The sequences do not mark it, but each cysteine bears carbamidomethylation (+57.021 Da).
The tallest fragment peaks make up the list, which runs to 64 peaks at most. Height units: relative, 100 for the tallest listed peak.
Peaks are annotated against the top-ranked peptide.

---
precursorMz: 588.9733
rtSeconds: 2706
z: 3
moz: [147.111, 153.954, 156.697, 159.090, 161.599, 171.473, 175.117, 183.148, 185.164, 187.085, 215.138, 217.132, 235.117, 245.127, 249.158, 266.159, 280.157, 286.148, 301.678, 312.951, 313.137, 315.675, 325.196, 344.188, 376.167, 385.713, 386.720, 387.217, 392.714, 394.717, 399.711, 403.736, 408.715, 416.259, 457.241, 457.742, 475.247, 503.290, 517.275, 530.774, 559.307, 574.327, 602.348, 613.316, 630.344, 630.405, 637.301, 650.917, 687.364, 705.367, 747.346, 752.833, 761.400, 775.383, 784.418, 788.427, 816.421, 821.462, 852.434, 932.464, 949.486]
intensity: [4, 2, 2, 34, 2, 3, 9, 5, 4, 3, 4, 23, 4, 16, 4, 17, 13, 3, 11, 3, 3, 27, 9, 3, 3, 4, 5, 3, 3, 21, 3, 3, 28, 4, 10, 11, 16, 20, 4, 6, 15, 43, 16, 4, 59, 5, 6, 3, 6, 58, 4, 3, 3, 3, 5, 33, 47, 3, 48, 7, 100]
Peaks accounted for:
175.12 → y(1) +R
416.26 → y(3) +LQ
503.29 → y(4) +S
574.33 → y(5) +A
705.37 → y(6) +M
852.43 → y(7) +F
949.49 → y(8) +P
475.25 → y(8)(2+)
325.20 → b(3) +PAR
559.31 → b(5) +PH
280.16 → b(5)(2+)
630.34 → b(6) +A
315.68 → b(6)(2+)
816.42 → b(7) +W
408.72 → b(7)(2+)
457.24 → b(8)(2+) +P
530.77 → b(9)(2+) +F
286.15 → y(2)-NH3
932.46 → y(8)-NH3
613.32 → b(6)-NH3
399.71 → b(7)-H2O(2+)
602.35 → a(6)
788.43 → a(7)
217.13 → int. PF-CO
235.12 → int. PH
245.13 → int. PF
376.17 → int. PFM
159.09 → immonium W
457.74 → b(8)(2+) iso1
Possible identities:
  PARPHAWPFMASLQR (0.99)
Elemental formula: C81H121N25O18S
Error: -3.5 ppm
Cleavages seen: 10 of 14
Precursor neutral mass: 1763.898 Da
Residues whose order the peaks leave open: P1-R3, P4-H5, L13-Q14

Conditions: The sample derives from Mus musculus. The study asks how the Rac-GEF Tiam1 controls neutrophil adhesion, migration and effector responses. Proteins binding nucleotide-free GST-Rac1-G15A were pulled down from fMLP-stimulated wild type and Tiam1 knockout mouse neutrophils and identified by mass spectrometry. Sample conditions: material: neutrophils; treatment: fMLP; bait GST-Rac1-G15A; extract: GST-Rac1-G15A pull-down, high-pH reversed-phase fractions. The proteins underwent trypsin digestion. Instrument and fragmentation method: Orbitrap Fusion Lumos, HCD.